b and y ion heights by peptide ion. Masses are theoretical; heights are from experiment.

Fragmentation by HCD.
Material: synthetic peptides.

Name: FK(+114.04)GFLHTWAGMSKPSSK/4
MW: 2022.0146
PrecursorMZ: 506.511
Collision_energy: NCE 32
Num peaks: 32
147.113 33 y(1)
209.618 16 y(4)++
234.145 15 y(2)
317.182 4 y(6)++
321.177 12 y(3)
382.702 3 y(7)++
390.214 11 b(2)
411.213 9 y(8)++
418.230 100 y(4)
422.727 6 b(6)++
439.552 8 y(12)+++
446.731 8 y(9)++
447.235 11 b(3)
473.251 11 b(7)++
477.247 6 y(13)+++
545.277 25 y(15)+++
546.325 9 y(5)
590.295 16 y(11)++
594.303 7 b(4)
601.809 14 b(9)++
630.320 28 b(10)++
633.357 26 y(6)
658.824 14 y(12)++
707.388 18 b(5)
715.366 6 y(13)++
764.397 10 y(7)
803.403 7 b(13)++
817.411 10 y(15)++
821.419 26 y(8)
844.446 8 b(6)
892.456 24 y(9)
1078.535 7 y(10)

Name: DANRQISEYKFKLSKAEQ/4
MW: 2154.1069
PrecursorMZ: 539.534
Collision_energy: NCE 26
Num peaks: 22
147.076 39 y(1)
187.071 16 b(2)
293.141 21 b(5)++
338.187 7 y(6)++
349.683 7 b(6)++
393.199 10 b(7)++
414.568 5 y(10)+++
457.215 4 b(4)
486.593 7 y(12)+++
524.287 11 y(13)+++
562.283 11 y(5)
585.274 47 b(5)
619.007 8 y(15)+++
621.348 19 y(10)++
657.022 59 y(16)+++
670.353 22 b(17)+++
675.367 12 y(6)
680.701 9 y(17)+++
685.869 37 y(11)++
698.358 13 b(6)
729.385 100 y(12)++
785.927 11 y(13)++

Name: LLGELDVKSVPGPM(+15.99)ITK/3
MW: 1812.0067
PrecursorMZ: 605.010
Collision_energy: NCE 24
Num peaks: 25
147.113 3 y(1)
227.175 21 b(2)
248.160 1 y(2)
284.197 2 b(3)
380.207 22 y(7)++
413.239 3 b(4)
478.277 2 b(9)++
527.811 3 b(10)++
537.305 1 y(10)++
586.839 5 y(11)++
605.333 100 y(5)
641.350 2 b(6)
644.352 4 y(12)++
662.354 2 y(6)
700.895 8 y(13)++
740.419 2 b(7)
759.407 34 y(7)
765.416 2 y(14)++
793.927 92 y(15)++
850.469 14 y(16)++
858.475 2 y(8)
945.507 2 y(9)
955.546 4 b(9)
1054.614 4 b(10)
1073.602 1 y(10)

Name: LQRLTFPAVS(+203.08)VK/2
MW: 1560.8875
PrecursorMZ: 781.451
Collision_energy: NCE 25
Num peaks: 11
147.113 46 y(1)
246.181 53 y(2)
398.251 13 b(3)
464.274 37 b(8)++
513.808 15 b(9)++
536.293 51 y(3)
612.383 32 b(5)
759.451 100 b(6)
803.451 35 y(6)
927.541 41 b(8)
1026.609 100 b(9)

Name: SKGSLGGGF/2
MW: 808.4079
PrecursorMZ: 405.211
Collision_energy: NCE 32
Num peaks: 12
166.086 100 y(1)
216.134 5 b(2)
223.108 30 y(2)
280.129 3 y(3)
337.151 3 y(4)
360.188 5 b(4)
450.235 1 y(5)
473.272 4 b(5)
530.293 3 b(6)
587.315 3 b(7)
644.336 7 b(8)
722.383 6 y(8)

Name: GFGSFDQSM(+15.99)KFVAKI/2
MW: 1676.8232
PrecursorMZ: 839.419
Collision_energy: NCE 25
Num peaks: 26
205.097 15 b(2)
260.197 99 y(2)
262.119 12 b(3)
331.234 93 y(3)
349.151 18 b(4)
430.302 25 y(4)
496.219 9 b(5)
577.371 24 y(5)
611.246 22 b(6)
624.771 7 b(11)++
665.347 31 y(11)++
674.306 22 b(12)++
708.863 21 y(12)++
709.824 27 b(13)++
737.374 100 y(13)++
739.305 11 b(7)
773.872 65 b(14)++
810.908 15 y(14)++
852.501 9 y(7)
939.533 31 y(8)
1067.592 18 y(9)
1101.467 9 b(10)
1182.619 29 y(10)
1248.535 26 b(11)
1347.604 98 b(12)
1418.641 76 b(13)

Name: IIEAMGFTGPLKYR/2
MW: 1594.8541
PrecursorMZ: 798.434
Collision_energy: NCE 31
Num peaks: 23
175.119 18 y(1)
227.175 49 b(2)
338.182 12 y(2)
356.218 35 b(3)
417.745 2 y(7)++
427.255 35 b(4)
466.277 6 y(3)
491.279 1 y(8)++
519.790 11 y(9)++
558.296 2 b(5)
585.310 17 y(10)++
615.317 5 b(6)
620.829 25 y(11)++
676.414 8 y(5)
685.350 52 y(12)++
733.436 35 y(6)
741.892 29 y(13)++
834.483 53 y(7)
981.552 28 y(8)
1038.573 100 y(9)
1169.614 47 y(10)
1240.651 36 y(11)
1369.693 37 y(12)

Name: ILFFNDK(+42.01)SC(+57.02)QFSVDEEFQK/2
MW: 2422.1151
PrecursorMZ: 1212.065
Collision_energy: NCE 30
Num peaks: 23
147.113 15 y(1)
227.175 93 b(2)
275.171 22 y(2)
374.244 58 b(3)
422.240 52 y(3)
521.312 4 b(4)
551.282 37 y(4)
635.355 4 b(5)
680.325 43 y(5)
750.382 5 b(6)
795.352 100 y(6)
894.420 28 y(7)
920.488 5 b(7)
981.452 88 y(8)
1007.520 5 b(8)
1128.521 58 y(9)
1256.579 21 y(10)
1295.609 5 b(10)
1416.610 38 y(11)
1503.642 55 y(12)
1673.748 16 y(13)
1788.775 6 y(14)
1902.817 5 y(15)